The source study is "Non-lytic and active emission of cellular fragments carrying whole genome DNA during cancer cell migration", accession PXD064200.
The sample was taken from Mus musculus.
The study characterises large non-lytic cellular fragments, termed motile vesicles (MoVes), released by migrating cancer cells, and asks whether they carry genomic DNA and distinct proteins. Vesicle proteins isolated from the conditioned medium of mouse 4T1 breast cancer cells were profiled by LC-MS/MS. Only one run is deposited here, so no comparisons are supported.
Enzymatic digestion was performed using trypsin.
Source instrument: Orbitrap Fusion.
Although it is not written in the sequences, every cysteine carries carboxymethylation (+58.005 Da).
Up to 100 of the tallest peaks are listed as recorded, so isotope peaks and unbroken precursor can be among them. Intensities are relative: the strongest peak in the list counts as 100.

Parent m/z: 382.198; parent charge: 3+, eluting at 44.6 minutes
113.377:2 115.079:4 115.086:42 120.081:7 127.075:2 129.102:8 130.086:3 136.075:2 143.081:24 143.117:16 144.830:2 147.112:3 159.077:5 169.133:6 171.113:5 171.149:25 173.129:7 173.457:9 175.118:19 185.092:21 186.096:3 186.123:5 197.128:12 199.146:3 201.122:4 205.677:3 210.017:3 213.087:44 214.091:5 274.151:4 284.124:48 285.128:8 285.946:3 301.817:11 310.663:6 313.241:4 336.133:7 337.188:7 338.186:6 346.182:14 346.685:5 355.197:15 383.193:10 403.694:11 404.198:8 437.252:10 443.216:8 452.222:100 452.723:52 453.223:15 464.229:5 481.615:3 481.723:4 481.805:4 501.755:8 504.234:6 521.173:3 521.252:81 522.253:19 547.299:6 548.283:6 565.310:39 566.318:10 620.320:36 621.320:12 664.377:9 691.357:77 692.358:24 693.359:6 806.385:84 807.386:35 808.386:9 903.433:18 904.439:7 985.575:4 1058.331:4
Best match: AAVPDAVGKCR (99%)
Modified residues: only the fixed ones
Calculated monoisotopic mass: 1143.5706 Da
Share of listed intensity explained: 80%
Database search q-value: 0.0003
Neutral mass: 1143.572 Da
Ion assignments:
mz,ion
115.086,a2
143.081,b2
143.117,int(AV-CO)
169.133,int(VP-CO)
171.113,int(AV)
175.118,y1
185.092,int(PD-CO)
186.096,int(PD-CO) iso1
186.123,int(GK)
197.128,int(VP)
213.087,int(PD)
214.091,int(PD) iso1
284.124,int(PDA)
285.128,int(PDA) iso1
301.817,y8^3
310.663,y5^2
336.133,y2
346.182,y6^2
346.685,y6^2 iso1
383.193,int(AVPD)
403.694,y7^2
404.198,y7^2 iso1
443.216,y8-H2O^2
452.222,y8^2
452.723,y8^2 iso1
453.223,y8^2 iso2
464.229,y3
501.755,y9^2
521.252,y4
522.253,y4 iso1
620.320,y5
621.320,y5 iso1
691.357,y6
692.358,y6 iso1
693.359,y6 iso2
806.385,y7
807.386,y7 iso1
808.386,y7 iso2
903.433,y8
904.439,y8 iso1